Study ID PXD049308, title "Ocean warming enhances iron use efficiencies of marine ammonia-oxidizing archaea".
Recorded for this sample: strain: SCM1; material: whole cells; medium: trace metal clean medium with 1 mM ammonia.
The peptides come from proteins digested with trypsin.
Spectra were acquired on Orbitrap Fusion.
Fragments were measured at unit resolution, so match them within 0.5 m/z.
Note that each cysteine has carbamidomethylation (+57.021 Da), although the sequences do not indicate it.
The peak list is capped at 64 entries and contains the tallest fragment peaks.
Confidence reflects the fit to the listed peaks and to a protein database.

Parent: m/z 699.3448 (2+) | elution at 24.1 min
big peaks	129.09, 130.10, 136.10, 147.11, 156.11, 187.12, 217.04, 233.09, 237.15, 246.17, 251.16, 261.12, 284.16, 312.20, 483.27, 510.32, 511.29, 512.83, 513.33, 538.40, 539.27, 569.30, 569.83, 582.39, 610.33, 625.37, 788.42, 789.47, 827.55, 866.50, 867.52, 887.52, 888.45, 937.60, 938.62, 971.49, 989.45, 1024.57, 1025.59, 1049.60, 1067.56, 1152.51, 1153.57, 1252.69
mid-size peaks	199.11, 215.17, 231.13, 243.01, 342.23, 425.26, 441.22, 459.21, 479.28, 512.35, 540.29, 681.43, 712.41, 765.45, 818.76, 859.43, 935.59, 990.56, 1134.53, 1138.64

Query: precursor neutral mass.
1396.675 Da, found by subtracting 1.00728 from the m/z and multiplying the difference by 2.

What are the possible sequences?
MEIHVYDTYVK (almost certain)

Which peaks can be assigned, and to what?
147.11,y1
246.17,y2
510.32,y4
625.37,y5
788.42,y6
887.52,y7
1024.57,y8
512.83,y8^2
569.30,y9^2
261.12,b2
511.29,b4
610.33,b5
989.45,b8
1152.51,b9
129.09,y1-H2O
971.49,b8-H2O
1134.53,b9-H2O
233.09,a2
483.27,a4
136.10,Imm-Y
512.35,b4 iso1
789.47,y6 iso1
990.56,b8 iso1
1025.59,y8 iso1
1153.57,b9 iso1

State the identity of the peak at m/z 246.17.
m/z 246.17 corresponds to y2, i.e. the last 2 residues (VK), charge 1+.

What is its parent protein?
DUF2024 domain-containing protein (Nmar_1229, A9A1E6), residues 1 to 11.